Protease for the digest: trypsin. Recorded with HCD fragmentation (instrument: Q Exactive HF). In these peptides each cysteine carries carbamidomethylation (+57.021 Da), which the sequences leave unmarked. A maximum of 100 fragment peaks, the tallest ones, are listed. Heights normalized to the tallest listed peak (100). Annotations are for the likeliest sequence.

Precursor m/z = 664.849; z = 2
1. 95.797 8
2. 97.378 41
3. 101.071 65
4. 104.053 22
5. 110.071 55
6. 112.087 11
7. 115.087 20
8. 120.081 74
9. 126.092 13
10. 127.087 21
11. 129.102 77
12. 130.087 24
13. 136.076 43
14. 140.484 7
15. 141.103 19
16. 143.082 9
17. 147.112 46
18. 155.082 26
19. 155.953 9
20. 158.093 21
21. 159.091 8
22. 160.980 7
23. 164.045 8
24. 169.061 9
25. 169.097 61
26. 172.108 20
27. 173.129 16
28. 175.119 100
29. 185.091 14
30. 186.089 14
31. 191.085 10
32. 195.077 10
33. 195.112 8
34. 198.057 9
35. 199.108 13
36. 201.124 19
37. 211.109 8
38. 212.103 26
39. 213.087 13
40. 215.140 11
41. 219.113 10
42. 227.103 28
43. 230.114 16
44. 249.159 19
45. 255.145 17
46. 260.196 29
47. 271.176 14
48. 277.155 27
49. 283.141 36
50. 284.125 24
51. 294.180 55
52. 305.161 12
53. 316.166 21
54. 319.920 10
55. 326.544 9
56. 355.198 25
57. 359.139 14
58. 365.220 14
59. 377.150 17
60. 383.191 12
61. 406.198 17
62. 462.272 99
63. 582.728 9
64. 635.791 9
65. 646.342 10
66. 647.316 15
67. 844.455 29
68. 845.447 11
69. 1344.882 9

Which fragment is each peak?
147.112 y1+ +K; 294.180 y2+ +F; 365.220 y3+ +A; 462.272 y4+ +P; 844.455 y8+; 155.082 b2+ +PG; 283.141 b3+ +Q; 129.102 y1-H2O+; 130.087 y1-NH3+; 277.155 y2-NH3+; 127.087 a2+; 255.145 a3+; 284.125 internal PEG; 316.166 internal PAF; 383.191 internal PEGV; 101.071 immonium Q; 120.081 immonium F

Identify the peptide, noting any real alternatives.
PGQTTPEGVPAFK
Confidence in the match: confident, 99%